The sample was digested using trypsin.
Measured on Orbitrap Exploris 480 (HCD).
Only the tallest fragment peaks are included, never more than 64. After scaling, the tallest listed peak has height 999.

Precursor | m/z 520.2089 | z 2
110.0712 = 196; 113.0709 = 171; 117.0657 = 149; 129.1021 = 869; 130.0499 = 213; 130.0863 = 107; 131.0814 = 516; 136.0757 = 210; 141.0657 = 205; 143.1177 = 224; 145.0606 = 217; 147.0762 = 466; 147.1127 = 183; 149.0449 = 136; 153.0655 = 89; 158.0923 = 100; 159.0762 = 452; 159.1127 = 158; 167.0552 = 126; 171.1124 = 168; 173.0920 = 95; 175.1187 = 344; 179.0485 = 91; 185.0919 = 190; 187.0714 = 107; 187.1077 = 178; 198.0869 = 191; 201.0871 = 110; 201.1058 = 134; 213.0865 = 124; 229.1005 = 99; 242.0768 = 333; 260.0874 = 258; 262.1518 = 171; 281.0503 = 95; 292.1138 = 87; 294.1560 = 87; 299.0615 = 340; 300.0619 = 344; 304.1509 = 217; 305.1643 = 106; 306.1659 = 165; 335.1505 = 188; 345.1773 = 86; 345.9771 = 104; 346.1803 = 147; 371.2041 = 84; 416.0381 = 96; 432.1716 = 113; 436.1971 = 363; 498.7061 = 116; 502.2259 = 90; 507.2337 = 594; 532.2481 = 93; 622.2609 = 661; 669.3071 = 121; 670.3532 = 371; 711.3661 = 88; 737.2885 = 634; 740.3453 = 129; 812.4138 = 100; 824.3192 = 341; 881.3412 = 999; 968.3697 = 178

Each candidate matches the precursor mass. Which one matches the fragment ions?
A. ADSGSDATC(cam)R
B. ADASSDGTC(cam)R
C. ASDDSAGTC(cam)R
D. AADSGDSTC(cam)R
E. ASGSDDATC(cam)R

Answer: E
Matched fragment ions of the b and y series: 7 for A, 6 for B, 6 for C, 4 for D and 10 for E.

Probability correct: 0.99
Matched peaks:
175.1187 y1
335.1505 y2
436.1971 y3
507.2337 y4
622.2609 y5
737.2885 y6
824.3192 y7
881.3412 y8
968.3697 y9
159.0762 b2
158.0923 y1-NH3
432.1716 y8-H2O^2+
141.0657 b2-H2O
198.0869 b3-H2O
131.0814 a2
117.0657 int. SG-CO
145.0606 int. SG
173.0920 int. AT
187.0714 int. DA
242.0768 int. GSD-H2O
260.0874 int. GSD